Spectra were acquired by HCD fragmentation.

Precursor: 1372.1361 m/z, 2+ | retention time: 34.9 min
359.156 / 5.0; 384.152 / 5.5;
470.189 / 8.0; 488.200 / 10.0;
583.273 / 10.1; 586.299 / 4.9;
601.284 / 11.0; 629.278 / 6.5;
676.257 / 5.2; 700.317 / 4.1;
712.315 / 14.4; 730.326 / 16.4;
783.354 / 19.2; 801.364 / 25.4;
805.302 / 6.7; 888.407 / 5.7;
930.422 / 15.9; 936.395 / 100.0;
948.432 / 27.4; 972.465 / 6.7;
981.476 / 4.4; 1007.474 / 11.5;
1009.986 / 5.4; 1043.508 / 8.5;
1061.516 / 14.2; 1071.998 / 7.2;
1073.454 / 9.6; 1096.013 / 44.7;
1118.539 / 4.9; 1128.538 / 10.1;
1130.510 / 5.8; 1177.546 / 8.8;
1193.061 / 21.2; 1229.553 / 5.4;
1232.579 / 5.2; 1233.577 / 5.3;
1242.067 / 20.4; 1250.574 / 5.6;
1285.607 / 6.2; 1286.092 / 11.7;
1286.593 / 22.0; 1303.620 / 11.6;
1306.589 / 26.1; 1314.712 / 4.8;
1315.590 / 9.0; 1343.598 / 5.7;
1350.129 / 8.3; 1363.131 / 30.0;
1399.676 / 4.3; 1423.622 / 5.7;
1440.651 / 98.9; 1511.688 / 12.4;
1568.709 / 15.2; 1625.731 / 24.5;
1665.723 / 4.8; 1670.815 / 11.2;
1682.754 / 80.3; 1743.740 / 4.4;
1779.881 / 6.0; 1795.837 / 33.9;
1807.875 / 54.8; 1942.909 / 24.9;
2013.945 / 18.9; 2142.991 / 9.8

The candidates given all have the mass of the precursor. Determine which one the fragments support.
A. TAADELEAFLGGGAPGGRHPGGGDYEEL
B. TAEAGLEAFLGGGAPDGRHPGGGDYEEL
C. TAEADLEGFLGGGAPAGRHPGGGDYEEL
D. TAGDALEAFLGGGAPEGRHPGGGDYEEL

A, i.e. TAADELEAFLGGGAPGGRHPGGGDYEEL. Matched b and y ions per candidate: 37 for A, 13 for B, 21 for C and 13 for D.

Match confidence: 0.99
Fragment annotation:
936.395	y9
1440.651	y14
1682.754	y18
1807.875	b19
1096.013	b24++
1795.837	y19
1363.131	parent-H2O++
948.432	b9
1306.589	b27++
801.364	b8
1942.909	y20
1625.731	y17
1286.593	y26++ isotope
1193.061	y24++
1242.067	b26++
783.354	b8-H2O
2013.945	y21
730.326	b7
930.422	b9-H2O
1568.709	y16
712.315	b7-H2O
1061.516	b10
1511.688	y15
1286.092	y26++
1303.620	b14
1007.474	y21++
1670.815	b18
601.284	b6
1128.538	y23++
583.273	b6-H2O
488.200	b5
2142.991	y22
1073.454	y10
1177.546	b25++
1043.508	b10-H2O
470.189	b5-H2O
1071.998	y22++
972.465	b21-H2O++
1285.607	b14-H2O
1779.881	a19
1423.622	y14-NH3
1343.598	y13
1250.574	y25++
384.152	internal PGGGD
1229.553	y11
1009.986	b22++
1233.577	b13 isotope
1232.579	b13
359.156	b4
1118.539	b11
1665.723	y18-NH3
981.476	b21++